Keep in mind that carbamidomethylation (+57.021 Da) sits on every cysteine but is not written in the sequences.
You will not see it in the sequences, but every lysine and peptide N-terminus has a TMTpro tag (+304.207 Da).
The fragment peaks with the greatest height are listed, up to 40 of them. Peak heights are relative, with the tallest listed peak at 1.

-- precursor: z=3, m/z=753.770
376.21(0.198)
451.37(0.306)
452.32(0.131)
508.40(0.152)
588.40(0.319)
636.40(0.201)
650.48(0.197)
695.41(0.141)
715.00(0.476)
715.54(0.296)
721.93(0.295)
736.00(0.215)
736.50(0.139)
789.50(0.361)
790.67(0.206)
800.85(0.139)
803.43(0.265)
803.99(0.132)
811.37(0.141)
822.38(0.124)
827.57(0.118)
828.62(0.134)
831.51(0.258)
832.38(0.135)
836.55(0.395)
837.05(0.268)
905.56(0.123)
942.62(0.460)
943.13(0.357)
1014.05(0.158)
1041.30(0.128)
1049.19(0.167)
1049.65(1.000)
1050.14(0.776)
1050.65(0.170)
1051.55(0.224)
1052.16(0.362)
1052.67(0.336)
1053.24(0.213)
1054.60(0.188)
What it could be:
#1 APDQDEIQRLPGLAK - moderate, 75%
Observed mass: 2258.288 Da
Fragment assignments:
451.37 y1 +K
789.50 y5
650.48 y9++
715.00 y10++ +E
836.55 y12++ +QD
942.62 y14++ +PD
376.21 b1 +A
588.40 b3 +PD
831.51 b5 +QD
736.00 b10++
827.57 y12-H2O++
803.99 b12-H2O++
803.43 a5
790.67 y5 isotope
832.38 b5 isotope

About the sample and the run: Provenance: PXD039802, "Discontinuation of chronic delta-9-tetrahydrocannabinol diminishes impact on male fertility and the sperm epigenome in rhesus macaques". Species sampled: Macaca mulatta. Seminal fluid proteins digested on S-Trap micro with trypsin, labelled with TMTpro 18-plex in two plexes with pooled references; 2D reversed-phase fractionation (20 fractions), 140-min LC, Orbitrap Fusion SPS-MS3. Enzyme used for proteolysis: trypsin. The spectra were recorded on Orbitrap Fusion. The fragment scans are low resolution (about ±0.5 m/z).